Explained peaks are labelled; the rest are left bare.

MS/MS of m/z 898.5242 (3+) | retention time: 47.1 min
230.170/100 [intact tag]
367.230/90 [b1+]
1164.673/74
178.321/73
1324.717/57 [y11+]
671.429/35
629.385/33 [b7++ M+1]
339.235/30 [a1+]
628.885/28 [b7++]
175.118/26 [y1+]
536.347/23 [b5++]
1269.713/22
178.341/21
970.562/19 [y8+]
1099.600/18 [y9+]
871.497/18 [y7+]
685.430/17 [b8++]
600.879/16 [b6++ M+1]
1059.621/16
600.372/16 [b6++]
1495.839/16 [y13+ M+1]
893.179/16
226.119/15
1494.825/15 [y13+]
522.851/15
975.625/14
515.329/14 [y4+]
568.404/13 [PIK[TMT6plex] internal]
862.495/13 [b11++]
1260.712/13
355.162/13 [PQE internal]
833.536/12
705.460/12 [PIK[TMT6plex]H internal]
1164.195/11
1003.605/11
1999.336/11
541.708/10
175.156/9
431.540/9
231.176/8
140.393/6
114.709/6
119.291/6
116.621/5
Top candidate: [TMT6plex]-HPIK[TMT6plex]HQGLPQEVLNENLLR (0.99)
Modifications: a TMT 6/10/11-plex tag on the N-terminus and a TMT 6/10/11-plex tag on K4
Molecular formula: C115[13C]8H203N33[15N]2O32
Calculated mass: 2692.5542 Da
Error: -1.3 ppm
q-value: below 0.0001

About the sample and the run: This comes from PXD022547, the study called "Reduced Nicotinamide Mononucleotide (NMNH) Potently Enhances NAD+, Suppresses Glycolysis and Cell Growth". Derived from Homo sapiens. Experimental condition: material: cultured cells. Digestion was done with trypsin. Which instrument and fragmentation? Orbitrap Fusion Lumos and HCD.